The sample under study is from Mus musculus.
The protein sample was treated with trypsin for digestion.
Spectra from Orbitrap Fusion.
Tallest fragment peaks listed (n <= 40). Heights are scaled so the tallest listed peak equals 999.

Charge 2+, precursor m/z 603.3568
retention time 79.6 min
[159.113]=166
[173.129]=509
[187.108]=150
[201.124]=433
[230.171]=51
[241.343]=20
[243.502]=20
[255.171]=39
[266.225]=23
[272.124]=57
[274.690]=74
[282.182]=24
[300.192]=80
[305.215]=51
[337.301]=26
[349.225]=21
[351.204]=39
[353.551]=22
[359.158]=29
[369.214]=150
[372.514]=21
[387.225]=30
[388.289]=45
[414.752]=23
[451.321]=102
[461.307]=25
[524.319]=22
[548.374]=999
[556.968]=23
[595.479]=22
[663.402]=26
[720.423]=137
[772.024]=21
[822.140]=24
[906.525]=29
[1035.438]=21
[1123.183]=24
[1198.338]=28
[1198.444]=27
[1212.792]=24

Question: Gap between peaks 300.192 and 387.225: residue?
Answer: The separation is 87.033, consistent with serine (S) at residue mass 87.032.

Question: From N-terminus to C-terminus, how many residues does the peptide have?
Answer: A total of 9 residues.

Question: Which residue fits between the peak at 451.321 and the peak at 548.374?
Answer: A difference of 97.053 is observed; it matches proline (P), residue mass 97.053.

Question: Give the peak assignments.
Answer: 159.113 (int. VS-CO), 173.129 (a2+), 187.108 (int. VS), 201.124 (b2+), 272.124 (int. VGD), 282.182 (b3-H2O+), 300.192 (b3+), 305.215 (tag ion), 359.158 (int. SVGD), 369.214 (b4-H2O+), 387.225 (b4+), 451.321 (y1+), 548.374 (y2+), 663.402 (y3+), 720.423 (y4+), 906.525 (y6+)

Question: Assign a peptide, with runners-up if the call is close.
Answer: SIVSVGDPK[TMTpro]
Certainty: 0.99
Lower-ranked matches: nothing close

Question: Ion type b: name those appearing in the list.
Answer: b2, b3 and b4.

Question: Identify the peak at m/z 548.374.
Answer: For m/z 548.374, the assignment is y2+: the last 2 residues (PK), charge 1+.

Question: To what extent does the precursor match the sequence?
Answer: The calculated value is m/z 603.3567, and the resulting error is +0.2 ppm.

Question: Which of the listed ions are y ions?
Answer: y1, y2, y3, y4 and y6.